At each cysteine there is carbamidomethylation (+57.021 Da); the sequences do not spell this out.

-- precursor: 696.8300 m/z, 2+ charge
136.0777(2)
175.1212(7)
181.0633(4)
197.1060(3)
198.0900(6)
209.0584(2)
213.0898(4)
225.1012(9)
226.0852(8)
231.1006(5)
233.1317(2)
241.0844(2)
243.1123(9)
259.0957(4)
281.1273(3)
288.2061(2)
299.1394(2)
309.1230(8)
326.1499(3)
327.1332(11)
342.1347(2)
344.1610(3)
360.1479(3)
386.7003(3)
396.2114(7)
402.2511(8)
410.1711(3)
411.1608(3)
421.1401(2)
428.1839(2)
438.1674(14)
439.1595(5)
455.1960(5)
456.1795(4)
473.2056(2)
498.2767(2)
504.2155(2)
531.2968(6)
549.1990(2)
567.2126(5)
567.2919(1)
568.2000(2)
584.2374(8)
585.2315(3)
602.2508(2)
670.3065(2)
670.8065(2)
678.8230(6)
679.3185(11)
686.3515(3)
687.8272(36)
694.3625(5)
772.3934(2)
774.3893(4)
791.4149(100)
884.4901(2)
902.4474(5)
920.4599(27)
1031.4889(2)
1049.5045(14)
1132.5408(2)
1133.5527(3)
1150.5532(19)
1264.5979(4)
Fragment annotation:
- Y immonium, 136.0777
- y1, 175.1212
- int. TE-H2O, 213.0898
- b2-H2O, 225.1012
- b2-NH3, 226.0852
- int. TE, 231.1006
- int. EE-H2O, 241.0844
- b2, 243.1123
- int. EE, 259.0957
- y2, 288.2061
- b3-H2O, 326.1499
- b3-NH3, 327.1332
- int. TEE-H2O, 342.1347
- b3, 344.1610
- int. TEE, 360.1479
- y6++, 396.2114
- y3, 402.2511
- b4-H2O, 455.1960
- b4-NH3, 456.1795
- b4, 473.2056
- int. PYEN, 504.2155
- y4, 531.2968
- b5-H2O, 584.2374
- b5, 602.2508
- precursor-H2O++, 687.8272
- y5, 694.3625
- y6-NH3, 774.3893
- y6, 791.4149
- y7-H2O, 902.4474
- y7, 920.4599
- y8-H2O, 1031.4889
- y8, 1049.5045
- y9-H2O, 1132.5408
- y9-H2O 13C, 1133.5527
- y9, 1150.5532
- y10, 1264.5979
Best candidate: QNTEEPYENIR
Estimated confidence: 0.99
Runners-up: none found
Mods: none
Molecular formula: C58H89N17O23
Calculated mass: 1391.6317 Da
Error: +9.8 ppm
Intensity explained: 77%
Source protein: Paired immunoglobulin-like type 2 receptor alpha (PILRA, Q9UKJ1)
Location: 240-250
Taxon: Homo sapiens
Measured neutral mass: 1391.645 Da
Residues the ladder does not order: none

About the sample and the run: This one is from Homo sapiens. These are HCD spectra.